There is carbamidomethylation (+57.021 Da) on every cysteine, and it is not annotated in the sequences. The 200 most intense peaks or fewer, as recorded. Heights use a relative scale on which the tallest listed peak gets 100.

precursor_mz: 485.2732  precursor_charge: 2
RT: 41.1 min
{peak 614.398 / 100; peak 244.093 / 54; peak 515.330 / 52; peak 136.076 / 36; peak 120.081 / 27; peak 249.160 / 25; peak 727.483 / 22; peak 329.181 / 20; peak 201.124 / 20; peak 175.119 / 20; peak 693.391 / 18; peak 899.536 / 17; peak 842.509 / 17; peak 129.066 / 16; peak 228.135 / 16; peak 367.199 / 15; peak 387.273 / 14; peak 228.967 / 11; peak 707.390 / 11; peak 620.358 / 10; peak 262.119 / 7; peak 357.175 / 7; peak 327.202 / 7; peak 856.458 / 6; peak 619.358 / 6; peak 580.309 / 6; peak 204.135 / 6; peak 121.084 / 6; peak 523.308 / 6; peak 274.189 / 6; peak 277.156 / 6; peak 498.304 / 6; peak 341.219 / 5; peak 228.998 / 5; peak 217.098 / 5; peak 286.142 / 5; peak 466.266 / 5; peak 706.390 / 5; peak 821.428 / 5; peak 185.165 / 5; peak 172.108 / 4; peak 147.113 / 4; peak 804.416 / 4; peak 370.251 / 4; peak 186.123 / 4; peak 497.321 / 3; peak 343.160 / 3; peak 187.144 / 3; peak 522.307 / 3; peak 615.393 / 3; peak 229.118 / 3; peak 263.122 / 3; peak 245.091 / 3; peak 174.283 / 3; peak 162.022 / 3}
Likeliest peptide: LYLNVYGK
Certainty: 0.99
Precursor mass error: -1.3 ppm
Intensity explained: 19%
Bond coverage: 7 of 7
Neutral mass: 968.532 Da
Stretches of unproven order: none
Peak annotations: 136.076 Imm-Y, 249.160 a2, 693.391 y6, 367.199 y3, 856.458 y7, 580.309 y5, 204.135 y2, 277.156 b2, 466.266 y4, 147.113 y1, 186.123 y2-H2O

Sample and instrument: The sample: organism: Metallosphaera javensis; material: whole cells; treatment: none (host monoculture). Digestion protease: trypsin. Fragment spectra were generated by HCD and measured on Orbitrap Exploris 480.